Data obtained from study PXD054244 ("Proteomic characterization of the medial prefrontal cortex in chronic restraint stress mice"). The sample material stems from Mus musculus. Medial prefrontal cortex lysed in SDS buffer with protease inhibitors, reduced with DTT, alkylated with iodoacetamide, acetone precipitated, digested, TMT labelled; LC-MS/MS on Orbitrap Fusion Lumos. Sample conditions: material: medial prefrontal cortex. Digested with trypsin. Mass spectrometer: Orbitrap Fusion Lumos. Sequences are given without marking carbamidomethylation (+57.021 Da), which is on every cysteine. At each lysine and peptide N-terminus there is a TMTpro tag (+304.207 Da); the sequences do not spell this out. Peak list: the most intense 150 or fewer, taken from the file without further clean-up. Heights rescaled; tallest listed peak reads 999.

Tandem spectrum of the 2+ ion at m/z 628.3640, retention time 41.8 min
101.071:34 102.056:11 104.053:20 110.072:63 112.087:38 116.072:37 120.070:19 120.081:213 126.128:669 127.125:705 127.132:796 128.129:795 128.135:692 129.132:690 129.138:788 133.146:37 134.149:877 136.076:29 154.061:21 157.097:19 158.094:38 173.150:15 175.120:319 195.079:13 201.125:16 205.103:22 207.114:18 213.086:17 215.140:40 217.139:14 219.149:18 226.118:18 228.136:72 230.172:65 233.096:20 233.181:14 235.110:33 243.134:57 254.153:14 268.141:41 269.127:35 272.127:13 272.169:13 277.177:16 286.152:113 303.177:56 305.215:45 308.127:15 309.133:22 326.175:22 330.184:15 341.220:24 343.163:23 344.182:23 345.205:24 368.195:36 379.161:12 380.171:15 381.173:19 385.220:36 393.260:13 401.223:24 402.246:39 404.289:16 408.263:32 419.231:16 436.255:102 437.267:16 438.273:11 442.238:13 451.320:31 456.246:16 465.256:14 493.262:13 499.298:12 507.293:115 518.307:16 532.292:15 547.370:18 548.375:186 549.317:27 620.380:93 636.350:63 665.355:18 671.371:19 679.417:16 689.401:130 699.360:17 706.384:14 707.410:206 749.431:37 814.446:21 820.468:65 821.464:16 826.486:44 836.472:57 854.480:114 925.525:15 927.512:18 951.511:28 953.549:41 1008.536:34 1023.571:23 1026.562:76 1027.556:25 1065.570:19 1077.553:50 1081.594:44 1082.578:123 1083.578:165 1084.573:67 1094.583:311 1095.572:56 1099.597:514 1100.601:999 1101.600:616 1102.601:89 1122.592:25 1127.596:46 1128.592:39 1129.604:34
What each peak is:
y1 +R: 175.120
y2 +Q: 303.177
y3 +V: 402.246
y4 +F: 549.317
y5 +S: 636.350
y6 +L: 749.431
y7 +A: 820.468
b1 +M: 436.255
b2 +A: 507.293
b3 +L: 620.380
b4 +S: 707.410
b5 +F: 854.480
b6 +V: 953.549
b7 +Q: 1081.594
y1-NH3: 158.094
y2-NH3: 286.152
y3-NH3: 385.220
y4-NH3: 532.292
b4-H2O: 689.401
b5-H2O: 836.472
a1: 408.263
a4: 679.417
a5: 826.486
int ALSF: 419.231
immonium Q: 101.071
immonium M: 104.053
immonium R-NH3: 112.087
immonium F: 120.081
cleaved tag: 305.215
reporter ion: 126.128
reporter ion: 127.125
reporter ion: 127.132
reporter ion: 128.129
reporter ion: 128.135
reporter ion: 129.132
reporter ion: 129.138
reporter ion: 133.146
reporter ion: 134.149
y7 isotope: 821.464
Candidates, best first:
1. MALSFVQR (prob. 0.99)
Modified residues: only the fixed ones | Elemental formula: C50[13C]7H95N13[15N]2O14S | Calculated mass: 1254.7079 Da | Explained intensity: 63% | Bonds covered: 7 of 7 | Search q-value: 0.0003 | From protein: COP9 signalosome complex subunit 1 (Gps1, Q99LD4) | Position in protein: 61-68 | Species: Mus musculus | Residues whose order the peaks leave open: none